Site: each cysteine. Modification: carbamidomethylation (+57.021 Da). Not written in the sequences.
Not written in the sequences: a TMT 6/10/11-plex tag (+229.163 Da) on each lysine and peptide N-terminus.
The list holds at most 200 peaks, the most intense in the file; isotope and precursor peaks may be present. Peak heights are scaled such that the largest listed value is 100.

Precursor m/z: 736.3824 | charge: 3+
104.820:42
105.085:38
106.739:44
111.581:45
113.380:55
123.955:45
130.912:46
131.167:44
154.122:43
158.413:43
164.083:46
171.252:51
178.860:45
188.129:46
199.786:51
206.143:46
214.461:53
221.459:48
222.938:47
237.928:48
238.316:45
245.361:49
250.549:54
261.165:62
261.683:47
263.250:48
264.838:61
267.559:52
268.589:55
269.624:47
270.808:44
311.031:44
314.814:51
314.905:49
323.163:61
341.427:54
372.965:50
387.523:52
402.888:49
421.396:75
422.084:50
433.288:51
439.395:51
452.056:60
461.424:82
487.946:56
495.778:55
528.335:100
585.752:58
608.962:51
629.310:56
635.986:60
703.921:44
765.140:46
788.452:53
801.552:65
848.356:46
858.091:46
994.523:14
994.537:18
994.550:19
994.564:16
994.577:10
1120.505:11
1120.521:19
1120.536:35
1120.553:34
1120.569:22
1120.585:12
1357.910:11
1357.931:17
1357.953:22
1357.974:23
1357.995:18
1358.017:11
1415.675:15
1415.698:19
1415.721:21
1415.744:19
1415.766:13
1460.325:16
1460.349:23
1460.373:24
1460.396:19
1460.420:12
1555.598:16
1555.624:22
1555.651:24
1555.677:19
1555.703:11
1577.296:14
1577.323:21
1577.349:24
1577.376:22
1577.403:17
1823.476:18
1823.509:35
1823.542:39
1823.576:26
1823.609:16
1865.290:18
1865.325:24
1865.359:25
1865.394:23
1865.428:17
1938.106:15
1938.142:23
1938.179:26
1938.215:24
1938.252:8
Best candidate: AVQPYLADPEFNPDFVR
How sure: 60%
Neutral mass: 2206.125 Da
Assignments: b3 528.335, b5 788.452, y9 1120.536

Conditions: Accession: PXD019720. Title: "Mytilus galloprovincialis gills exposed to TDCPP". Species of origin: Mytilus galloprovincialis. Recorded for this sample: run type: fraction series; material: gills; mixed conditions: control, solvent control (acetone) and TDCPP 10 µg/L at 7 and 28 days; extract: high pH reversed-phase peptide fraction; fraction: fraction 3. Cleavage enzyme: trypsin. The instrument was LTQ Orbitrap Elite.